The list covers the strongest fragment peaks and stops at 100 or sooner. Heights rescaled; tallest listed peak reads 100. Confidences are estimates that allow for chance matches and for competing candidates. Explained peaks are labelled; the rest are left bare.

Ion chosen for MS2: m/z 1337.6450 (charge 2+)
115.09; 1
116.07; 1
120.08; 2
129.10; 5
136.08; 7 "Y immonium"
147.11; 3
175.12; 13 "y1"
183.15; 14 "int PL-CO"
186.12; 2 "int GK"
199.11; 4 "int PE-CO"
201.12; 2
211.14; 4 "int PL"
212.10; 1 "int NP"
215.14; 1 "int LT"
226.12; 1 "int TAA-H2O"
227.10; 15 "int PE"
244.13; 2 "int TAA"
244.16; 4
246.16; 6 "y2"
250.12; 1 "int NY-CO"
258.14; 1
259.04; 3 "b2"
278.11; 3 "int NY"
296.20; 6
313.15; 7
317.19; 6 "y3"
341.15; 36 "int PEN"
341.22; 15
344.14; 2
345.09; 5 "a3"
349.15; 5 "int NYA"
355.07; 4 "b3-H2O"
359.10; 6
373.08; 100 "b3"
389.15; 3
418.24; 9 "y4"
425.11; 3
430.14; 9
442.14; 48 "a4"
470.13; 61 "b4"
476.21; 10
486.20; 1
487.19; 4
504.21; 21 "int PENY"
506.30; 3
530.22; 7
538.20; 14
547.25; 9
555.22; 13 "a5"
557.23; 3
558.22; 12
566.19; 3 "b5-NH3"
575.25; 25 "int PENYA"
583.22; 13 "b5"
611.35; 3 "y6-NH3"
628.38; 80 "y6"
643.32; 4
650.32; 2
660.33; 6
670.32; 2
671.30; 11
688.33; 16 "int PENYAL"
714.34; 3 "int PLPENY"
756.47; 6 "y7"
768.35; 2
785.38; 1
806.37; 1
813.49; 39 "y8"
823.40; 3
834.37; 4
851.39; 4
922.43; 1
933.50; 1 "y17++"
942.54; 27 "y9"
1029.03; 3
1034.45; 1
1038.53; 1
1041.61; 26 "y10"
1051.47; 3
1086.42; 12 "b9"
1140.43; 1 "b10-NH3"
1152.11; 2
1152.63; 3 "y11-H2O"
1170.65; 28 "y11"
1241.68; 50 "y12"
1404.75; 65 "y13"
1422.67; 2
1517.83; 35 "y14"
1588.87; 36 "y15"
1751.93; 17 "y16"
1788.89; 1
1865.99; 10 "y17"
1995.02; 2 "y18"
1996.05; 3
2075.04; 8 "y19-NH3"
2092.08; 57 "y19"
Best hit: C(+39.99)DNPLPENYALYAEVEGKPLTAAR (0.75) / something else (0.25)
Observed mass: 2673.275 Da

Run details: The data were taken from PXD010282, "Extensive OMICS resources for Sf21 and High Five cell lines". The study's record names Spodoptera frugiperda and Trichoplusia ni. The sample: strain: Sf21; material: cells; extract: tryptic peptides, high pH reversed-phase prefractionated; method: MaxQuant Andromeda peak list, HCD FTMS. Proteolysis was carried out with trypsin. The peak lists were processed by MaxQuant, which moves fragments of known charge to their 1+ m/z.